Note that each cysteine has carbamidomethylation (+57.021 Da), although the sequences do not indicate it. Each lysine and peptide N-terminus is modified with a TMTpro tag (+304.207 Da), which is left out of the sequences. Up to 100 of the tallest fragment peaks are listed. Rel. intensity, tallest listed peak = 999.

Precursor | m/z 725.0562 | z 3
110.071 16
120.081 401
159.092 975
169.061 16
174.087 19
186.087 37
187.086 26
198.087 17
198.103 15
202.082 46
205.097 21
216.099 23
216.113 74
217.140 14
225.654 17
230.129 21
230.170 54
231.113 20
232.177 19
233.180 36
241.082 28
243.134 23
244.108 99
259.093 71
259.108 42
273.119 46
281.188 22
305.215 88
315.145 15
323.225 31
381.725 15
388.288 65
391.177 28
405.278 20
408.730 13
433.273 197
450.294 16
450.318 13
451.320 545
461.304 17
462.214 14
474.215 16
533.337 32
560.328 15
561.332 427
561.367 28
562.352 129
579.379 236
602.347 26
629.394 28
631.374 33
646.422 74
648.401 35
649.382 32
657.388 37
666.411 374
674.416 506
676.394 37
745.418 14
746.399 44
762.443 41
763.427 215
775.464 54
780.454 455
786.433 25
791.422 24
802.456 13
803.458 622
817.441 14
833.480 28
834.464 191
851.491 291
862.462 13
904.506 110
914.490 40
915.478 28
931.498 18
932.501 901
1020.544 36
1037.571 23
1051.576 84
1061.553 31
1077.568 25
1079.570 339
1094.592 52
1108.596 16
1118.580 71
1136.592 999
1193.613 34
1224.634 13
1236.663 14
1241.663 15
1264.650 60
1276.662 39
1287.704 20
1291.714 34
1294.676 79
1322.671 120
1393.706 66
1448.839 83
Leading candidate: QQLEEFGWANSQK (near certain, 99%)
Modifications: only the fixed ones | Theoretical neutral mass: 2172.1461 Da | Matched intensity: 90% | Cleavages seen: 12 of 12 | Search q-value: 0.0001 | Observed mass: 2172.147 Da
Peaks accounted for:
1136.592 b7
159.092 W immonium
932.501 b5
803.458 b4
451.320 y1
674.416 b3
780.454 y4
561.332 b2
120.081 F immonium
666.411 y3
1079.570 b6
851.491 y5
579.379 y2
763.427 y4-NH3
433.273 b1
834.464 y5-NH3
562.352 y2-NH3
1322.671 b8
904.506 a5
244.108 internal GW
305.215 cleaved tag
1051.576 a6
1294.676 a8
646.422 a3
216.113 internal GW-CO
259.093 internal EE
1118.580 b7-H2O
1393.706 b9
775.464 a4
1094.592 y7
273.119 internal ANS
202.082 internal NS
762.443 y4-H2O
914.490 b5-H2O
657.388 b3-NH3
186.087 internal AN
1020.544 y6-NH3
648.401 y3-H2O
533.337 a2
649.382 y3-NH3
1061.553 b6-H2O
833.480 y5-H2O
241.082 internal EE-H2O
561.367 y2-H2O
391.177 internal FGW
915.478 b5-NH3
786.433 b4-NH3
1077.568 y7-NH3
216.099 internal SQ
243.134 internal LE
1037.571 y6
205.097 internal FG
405.278 a1
174.087 internal NS-CO
198.087 internal SQ-H2O
1108.596 a7
381.725 y4-H2O++
315.145 internal GWA
1241.663 y8
462.214 internal FGWA
1224.634 y8-NH3

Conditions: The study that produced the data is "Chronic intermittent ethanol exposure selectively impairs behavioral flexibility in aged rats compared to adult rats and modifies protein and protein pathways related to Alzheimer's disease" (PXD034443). Derived from Rattus norvegicus. Conditions of this sample: material: hippocampus; time: aged (70 weeks old at start); tmt mix: ethanol gavage and water gavage rats; fraction: 3. Proteins were proteolysed with trypsin. The data come from Q Exactive HF.